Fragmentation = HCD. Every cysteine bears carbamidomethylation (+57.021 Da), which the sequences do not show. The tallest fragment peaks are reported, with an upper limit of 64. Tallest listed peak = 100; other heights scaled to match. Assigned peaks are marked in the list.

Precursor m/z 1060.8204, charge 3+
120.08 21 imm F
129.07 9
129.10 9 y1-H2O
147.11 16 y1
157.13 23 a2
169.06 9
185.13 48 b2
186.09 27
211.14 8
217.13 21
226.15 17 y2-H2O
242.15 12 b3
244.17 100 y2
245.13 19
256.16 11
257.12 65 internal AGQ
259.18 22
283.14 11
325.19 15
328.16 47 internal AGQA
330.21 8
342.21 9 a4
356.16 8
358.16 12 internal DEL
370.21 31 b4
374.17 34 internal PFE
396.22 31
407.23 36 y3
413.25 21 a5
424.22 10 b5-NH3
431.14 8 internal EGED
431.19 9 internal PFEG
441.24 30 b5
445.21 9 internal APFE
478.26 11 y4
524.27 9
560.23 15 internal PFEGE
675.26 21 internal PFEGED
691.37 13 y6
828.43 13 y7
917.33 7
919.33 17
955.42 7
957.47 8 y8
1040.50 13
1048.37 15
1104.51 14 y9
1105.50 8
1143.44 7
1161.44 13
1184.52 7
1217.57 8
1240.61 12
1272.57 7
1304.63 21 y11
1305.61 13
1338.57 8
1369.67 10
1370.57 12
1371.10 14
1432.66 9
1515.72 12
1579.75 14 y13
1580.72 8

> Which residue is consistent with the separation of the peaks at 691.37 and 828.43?
The residue matching the gap of 137.06 is histidine (H), residue mass 137.06.

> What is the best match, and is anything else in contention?
LAGQAPFEGEDEDELFQSIM(ox)EHNVAYPK - high